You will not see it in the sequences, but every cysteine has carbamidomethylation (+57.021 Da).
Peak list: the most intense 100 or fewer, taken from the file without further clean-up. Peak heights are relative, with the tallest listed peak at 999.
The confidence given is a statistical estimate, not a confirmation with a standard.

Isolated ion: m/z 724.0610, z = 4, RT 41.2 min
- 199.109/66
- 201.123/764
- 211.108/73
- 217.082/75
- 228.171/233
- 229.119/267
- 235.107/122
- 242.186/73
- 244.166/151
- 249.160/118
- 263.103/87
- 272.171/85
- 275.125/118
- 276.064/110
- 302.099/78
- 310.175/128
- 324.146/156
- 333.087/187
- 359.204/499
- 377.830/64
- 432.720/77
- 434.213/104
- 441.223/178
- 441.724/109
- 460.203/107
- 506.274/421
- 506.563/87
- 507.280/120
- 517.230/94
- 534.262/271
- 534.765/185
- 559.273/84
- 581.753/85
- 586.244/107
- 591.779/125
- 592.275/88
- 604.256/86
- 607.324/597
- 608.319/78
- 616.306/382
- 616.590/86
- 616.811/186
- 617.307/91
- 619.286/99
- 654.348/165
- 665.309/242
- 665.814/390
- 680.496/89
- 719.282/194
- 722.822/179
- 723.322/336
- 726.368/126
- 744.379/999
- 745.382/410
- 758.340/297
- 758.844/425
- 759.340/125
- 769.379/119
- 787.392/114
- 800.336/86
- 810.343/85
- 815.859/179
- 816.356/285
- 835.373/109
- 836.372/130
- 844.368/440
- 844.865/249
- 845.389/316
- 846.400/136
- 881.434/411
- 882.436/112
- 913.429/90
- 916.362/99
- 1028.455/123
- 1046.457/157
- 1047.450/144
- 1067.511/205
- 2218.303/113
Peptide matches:
- EVVKSEDGSDCGDADFDWHHTFPSR 99%
Molecular formula: C123H173N35O45S; Monoisotopic mass: 2892.2045 Da; Precursor mass error: +3.6 ppm; Bonds covered: 14 of 24; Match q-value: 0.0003; From protein: Fibrinogen alpha chain (FGA, P02672); Location: 475-499; Taxon: Bos taurus; Observed mass: 2892.215 Da; Residues whose order the peaks leave open: E1-V2, V3-D7, G8-D10, A14-D15, P23-R25
What each peak is:
  744.379 y6
  201.123 a2
  607.324 y5
  359.204 y3
  844.368 y14++
  758.844 y12++ 13C
  506.274 y4
  881.434 y7
  745.382 y6 13C
  665.814 y10++ 13C
  758.340 y12++
  816.356 y13++ 13C
  534.262 y8++
  229.119 b2
  844.865 y14++ 13C
  665.309 y10++
  228.171 VK internal
  1067.511 y8
  333.087 DCG internal
  534.765 y8++ 13C
  815.859 y13++
  441.223 y7++
  654.348 b6-H2O
  1046.457 b10
  324.146 WH internal
  310.175 b3-H2O
  726.368 y6-H2O
  759.340 y12++ 13C2
  591.779 y9++
  1028.455 b10-H2O
  235.107 DF-CO internal
  507.280 y4 13C
  769.379 b7-H2O
  275.125 HH internal
  787.392 b7
  882.436 y7 13C
  276.064 DC internal
  441.724 y7++ 13C
  835.373 y14-H2O++
  586.244 FDWH internal
  460.203 KSED internal
  913.429 b9-H2O
  263.103 DF internal
  616.590 y15+++
  302.099 EDG internal
  217.082 SE internal
  211.108 b2-H2O

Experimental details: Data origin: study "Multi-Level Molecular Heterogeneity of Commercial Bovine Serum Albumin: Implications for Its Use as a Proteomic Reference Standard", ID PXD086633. The sample comes from Bos taurus. The sample: material: commercial serum albumin preparation; commercial source: Merck-Sigma; extract: reduced, carbamidomethylated, trypsin digest. The protein sample was treated with trypsin for digestion. MS/MS on Q Exactive, fragmentation by HCD.